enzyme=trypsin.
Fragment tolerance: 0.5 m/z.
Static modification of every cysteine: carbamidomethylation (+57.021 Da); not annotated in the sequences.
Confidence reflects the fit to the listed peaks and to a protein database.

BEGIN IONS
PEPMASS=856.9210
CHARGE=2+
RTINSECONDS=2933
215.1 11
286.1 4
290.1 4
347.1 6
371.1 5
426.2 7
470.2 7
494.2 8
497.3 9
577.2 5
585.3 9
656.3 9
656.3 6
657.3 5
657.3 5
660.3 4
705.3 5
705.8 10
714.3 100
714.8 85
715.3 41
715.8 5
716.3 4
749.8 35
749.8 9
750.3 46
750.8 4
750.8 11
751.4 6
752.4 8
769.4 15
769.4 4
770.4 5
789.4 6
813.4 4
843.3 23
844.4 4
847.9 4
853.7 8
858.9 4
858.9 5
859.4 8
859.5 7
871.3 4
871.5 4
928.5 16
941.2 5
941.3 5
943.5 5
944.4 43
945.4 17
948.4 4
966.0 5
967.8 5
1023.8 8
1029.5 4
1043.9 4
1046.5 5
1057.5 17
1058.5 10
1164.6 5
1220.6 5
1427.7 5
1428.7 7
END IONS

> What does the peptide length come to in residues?
15 residues long.

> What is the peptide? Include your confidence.
TLAPSWLTGEYFGDR (very high)

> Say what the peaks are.
y12^2 714.3; y13^2 750.3; y8 944.4; y7 843.3; y8 isotope 945.4; y9 1057.5; b7 769.4; b2 215.1; y9 isotope 1058.5; y12-H2O^2 or y12-NH3^2 705.8; b6 656.3; y4 494.2; b7-NH3 752.4; b5 470.2; y3 347.1; y12 1427.7; precursor-H2O^2 847.9; y2 290.1; b3 286.1; y7 isotope 844.4

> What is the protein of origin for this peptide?
Chloroplast light-harvesting complex I protein (Lhca4, A8HPC1), residues 98 to 112.

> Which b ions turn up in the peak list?
b2, b3, b5, b6 and b7.

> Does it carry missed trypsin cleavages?
The peptide contains none.